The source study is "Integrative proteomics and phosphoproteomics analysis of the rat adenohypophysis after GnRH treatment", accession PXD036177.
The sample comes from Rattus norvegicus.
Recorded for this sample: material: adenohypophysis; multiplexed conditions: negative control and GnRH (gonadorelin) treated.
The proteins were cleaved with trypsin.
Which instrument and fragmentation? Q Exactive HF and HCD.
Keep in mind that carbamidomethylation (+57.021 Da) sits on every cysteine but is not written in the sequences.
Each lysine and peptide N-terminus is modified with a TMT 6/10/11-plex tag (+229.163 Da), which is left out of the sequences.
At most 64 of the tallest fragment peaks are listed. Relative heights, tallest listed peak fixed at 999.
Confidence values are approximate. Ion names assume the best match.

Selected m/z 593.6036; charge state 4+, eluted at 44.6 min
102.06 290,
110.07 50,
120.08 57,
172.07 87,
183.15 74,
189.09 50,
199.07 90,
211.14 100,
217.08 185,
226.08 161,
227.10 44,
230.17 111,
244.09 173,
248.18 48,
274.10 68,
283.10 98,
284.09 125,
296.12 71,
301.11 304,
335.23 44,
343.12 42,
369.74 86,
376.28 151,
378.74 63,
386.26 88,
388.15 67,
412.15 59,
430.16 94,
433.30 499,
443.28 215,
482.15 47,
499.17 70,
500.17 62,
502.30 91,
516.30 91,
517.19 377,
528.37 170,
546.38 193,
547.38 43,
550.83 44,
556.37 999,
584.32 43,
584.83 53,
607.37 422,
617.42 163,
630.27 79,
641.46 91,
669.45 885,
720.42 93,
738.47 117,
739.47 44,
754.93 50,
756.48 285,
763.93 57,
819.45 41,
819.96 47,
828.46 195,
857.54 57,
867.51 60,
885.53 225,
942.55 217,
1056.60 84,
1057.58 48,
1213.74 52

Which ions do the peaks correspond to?
y1 = 376.28, y2 = 433.30, y3 = 546.38, y4 = 617.42, b5++ = 502.30, b6++ = 550.83, b7 = 1213.74, b7++ = 607.37, b9++ = 720.42, b11++ = 828.46, y3-H2O = 528.37, b10-H2O++ = 754.93, b11-H2O++ = 819.45, imm. E = 102.06, tag ion = 230.17

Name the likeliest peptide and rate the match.
VKDMAPLPESEVALGK (prob. 0.99)

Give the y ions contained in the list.
y1, y2, y3 and y4.

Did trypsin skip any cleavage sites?
Yes, 1: after K2.